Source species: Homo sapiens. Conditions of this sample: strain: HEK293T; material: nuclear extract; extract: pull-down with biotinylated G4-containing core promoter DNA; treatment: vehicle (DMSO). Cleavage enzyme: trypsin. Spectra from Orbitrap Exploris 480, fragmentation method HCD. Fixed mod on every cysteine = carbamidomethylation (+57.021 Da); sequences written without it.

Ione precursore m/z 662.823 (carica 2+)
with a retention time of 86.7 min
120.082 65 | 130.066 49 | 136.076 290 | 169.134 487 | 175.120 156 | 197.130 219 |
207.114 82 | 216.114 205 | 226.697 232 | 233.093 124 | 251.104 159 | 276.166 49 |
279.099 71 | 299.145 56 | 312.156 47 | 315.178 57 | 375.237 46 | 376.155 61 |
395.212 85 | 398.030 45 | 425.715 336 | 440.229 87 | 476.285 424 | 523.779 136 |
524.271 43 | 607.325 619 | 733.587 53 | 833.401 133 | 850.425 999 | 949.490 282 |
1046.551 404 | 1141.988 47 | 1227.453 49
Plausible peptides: not identified
Precursor neutral mass: 1323.631 Da